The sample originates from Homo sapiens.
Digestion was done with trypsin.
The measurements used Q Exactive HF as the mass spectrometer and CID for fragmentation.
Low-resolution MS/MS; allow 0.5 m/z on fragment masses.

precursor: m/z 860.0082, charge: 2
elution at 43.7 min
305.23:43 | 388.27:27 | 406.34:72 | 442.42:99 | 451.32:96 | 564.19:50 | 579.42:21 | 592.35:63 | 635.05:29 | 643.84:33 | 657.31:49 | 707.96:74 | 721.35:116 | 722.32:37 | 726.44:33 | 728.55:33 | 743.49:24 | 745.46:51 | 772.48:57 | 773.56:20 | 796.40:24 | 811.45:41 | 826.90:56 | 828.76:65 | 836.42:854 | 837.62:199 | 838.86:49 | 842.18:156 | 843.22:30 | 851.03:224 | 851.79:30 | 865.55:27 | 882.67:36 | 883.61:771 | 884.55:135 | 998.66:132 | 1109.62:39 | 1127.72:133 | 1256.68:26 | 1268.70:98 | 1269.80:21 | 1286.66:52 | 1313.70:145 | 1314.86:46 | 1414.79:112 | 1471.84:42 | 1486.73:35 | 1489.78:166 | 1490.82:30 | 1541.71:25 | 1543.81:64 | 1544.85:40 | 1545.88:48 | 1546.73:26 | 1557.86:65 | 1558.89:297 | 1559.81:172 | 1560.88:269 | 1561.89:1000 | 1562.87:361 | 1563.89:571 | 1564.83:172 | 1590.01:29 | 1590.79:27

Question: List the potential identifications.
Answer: [+304.2071]-TGEEDK[+304.2071]K[+304.2071], confident, 99%

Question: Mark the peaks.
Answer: b5 = 836.42, y2 = 883.61, precursor-H2O 2+ = 851.03, b5 iso1 = 837.62, y6 = 1313.70, y2 iso1 = 884.55, y4 = 1127.72, y3 = 998.66, b4 = 721.35, b6 = 1268.70, y1 = 451.32, b1 = 406.34, b3 = 592.35, y6 2+ = 657.31, y6 iso1 = 1314.86, y4-H2O = 1109.62, b4 iso1 = 722.32, y2-H2O = 865.55, y5 = 1256.68, b6 iso1 = 1269.80

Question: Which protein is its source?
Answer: Small acidic protein (SMAP, O00193), residues 69 to 75.

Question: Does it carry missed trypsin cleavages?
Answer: No cut occurred after K6, so the count is 1.

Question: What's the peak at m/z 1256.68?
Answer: The signal at m/z 1256.68 is annotated y5: the last 5 residues (EEDKK), charge 1+.

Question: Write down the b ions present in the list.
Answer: b1, b3, b4, b5 and b6.